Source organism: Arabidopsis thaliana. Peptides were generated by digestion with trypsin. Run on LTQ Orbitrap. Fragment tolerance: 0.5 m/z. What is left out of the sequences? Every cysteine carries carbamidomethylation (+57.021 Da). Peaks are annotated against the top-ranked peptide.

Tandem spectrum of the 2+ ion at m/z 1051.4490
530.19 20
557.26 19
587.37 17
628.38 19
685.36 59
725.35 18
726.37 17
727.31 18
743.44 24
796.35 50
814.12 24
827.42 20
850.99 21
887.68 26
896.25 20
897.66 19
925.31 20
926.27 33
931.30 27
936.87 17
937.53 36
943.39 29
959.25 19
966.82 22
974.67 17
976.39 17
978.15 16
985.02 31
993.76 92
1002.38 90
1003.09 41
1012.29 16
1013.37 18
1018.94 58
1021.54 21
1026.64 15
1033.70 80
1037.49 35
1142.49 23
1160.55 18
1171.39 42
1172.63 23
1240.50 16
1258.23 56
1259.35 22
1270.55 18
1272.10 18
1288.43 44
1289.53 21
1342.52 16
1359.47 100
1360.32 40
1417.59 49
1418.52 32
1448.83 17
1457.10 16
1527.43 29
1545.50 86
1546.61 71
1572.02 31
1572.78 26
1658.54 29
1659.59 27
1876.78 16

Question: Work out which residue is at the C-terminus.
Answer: K (lysine).

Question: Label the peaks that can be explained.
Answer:
628.38  y_5
685.36  y_6 +G
814.12  y_7 +E
943.39  y_8 +E
1171.39  y_10 +DL
1258.23  y_11 +S
1359.47  y_12 +T
1545.50  y_13 +W
1658.54  y_14 +L
936.87  y_16 2+ +LT
993.76  y_17 2+ +N
557.26  b_5
743.44  b_6 +W
931.30  b_8 +TS
1288.43  b_11 +DLE
1417.59  b_12 +E
530.19  y_5-H3PO4
587.37  y_6-H3PO4
925.31  y_8-H2O
1160.55  y_11-H3PO4
1342.52  y_12-NH3
1527.43  y_13-H2O
725.35  b_6-H2O
827.42  b_7-NH3
1142.49  b_10-NH3
1270.55  b_11-H2O
1002.38  precursor-H3PO4 2+
1259.35  y_11 isotope
1289.53  b_11 isotope
1360.32  y_12 isotope
1418.52  b_12 isotope
1546.61  y_13 isotope
1659.59  y_14 isotope

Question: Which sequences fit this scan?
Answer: DNLTLWTSDLEEGGEQS[+79.9663]K, probability 0.99

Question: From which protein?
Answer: 14-3-3-like protein GF14 omicron (GRF11, Q9S9Z8), residues 227 to 244; number of other genes with the same peptide: 3.

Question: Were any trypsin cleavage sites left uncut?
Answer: Zero.